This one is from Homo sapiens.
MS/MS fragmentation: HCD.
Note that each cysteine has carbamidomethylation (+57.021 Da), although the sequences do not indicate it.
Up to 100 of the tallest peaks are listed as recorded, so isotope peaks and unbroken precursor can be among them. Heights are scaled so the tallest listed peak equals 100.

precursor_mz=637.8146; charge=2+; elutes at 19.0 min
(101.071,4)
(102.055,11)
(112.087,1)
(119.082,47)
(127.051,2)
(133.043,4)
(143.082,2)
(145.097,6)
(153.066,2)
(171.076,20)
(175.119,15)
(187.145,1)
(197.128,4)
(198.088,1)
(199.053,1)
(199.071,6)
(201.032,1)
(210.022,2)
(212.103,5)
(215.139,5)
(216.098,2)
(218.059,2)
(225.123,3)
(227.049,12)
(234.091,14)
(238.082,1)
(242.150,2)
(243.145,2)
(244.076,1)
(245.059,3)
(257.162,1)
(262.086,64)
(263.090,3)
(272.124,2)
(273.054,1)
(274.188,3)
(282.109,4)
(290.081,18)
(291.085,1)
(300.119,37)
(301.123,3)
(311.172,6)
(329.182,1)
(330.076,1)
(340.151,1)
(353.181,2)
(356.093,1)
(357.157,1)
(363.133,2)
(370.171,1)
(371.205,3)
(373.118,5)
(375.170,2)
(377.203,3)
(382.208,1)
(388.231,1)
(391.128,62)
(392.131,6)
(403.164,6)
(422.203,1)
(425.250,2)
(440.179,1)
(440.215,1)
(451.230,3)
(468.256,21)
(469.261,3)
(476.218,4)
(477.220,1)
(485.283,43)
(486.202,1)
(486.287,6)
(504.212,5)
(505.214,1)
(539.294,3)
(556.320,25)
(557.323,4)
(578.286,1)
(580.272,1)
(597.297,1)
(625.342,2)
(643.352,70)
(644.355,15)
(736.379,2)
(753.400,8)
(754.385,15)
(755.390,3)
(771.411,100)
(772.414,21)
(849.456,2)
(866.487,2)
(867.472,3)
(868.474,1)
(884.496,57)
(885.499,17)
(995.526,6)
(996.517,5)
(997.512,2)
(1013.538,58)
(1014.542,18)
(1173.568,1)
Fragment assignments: imm Q = 101.071, imm E = 102.055, imm R-NH3 = 112.087, imm C(cam) = 133.043, y1 = 175.119, int(QS-H2O) = 198.088, int(PN) = 212.103, int(QS) = 216.098, a2 = 234.091, int(IQ) = 242.150, b2-H2O = 244.076, y2-NH3 = 257.162, b2 = 262.086, b2 isotope = 263.090, y2 = 274.188, int(CE) = 290.081, int(CE) isotope = 291.085, int(PNV) = 311.172, int(IQS) = 329.182, a3 = 363.133, int(SAPN) = 370.171, y3-NH3 = 371.205, b3-H2O = 373.118, y7-H2O++ = 377.203, int(APNV) = 382.208, y3 = 388.231, b3 = 391.128, b3 isotope = 392.131, int(CEI) = 403.164, y4-NH3 = 468.256, y4-NH3 isotope = 469.261, a4 = 476.218, a4 isotope = 477.220, y4 = 485.283, b4-H2O = 486.202, y4 isotope = 486.287, b4 = 504.212, b4 isotope = 505.214, y5-NH3 = 539.294, y5 = 556.320, y5 isotope = 557.323, y10-H2O++ = 578.286, y6-H2O = 625.342, y6 = 643.352, y6 isotope = 644.355, y7-H2O = 753.400, y7-NH3 = 754.385, y7-NH3 isotope = 755.390, y7 = 771.411, y7 isotope = 772.414, y8-H2O = 866.487, y8-NH3 = 867.472, y8-NH3 isotope = 868.474, y8 = 884.496, y8 isotope = 885.499, y9-H2O = 995.526, y9-NH3 = 996.517, y9-NH3 isotope = 997.512, y9 = 1013.538, y9 isotope = 1014.542, y10 = 1173.568
Peptide candidates:
- TCEIQSAPNVR - secure, 99%
Chemical formula: C51H87N17O19S; Error: +4.8 ppm; Bond coverage: 10 of 10; Source protein: Titin (TTN, Q8WZ42); Protein's organism: Homo sapiens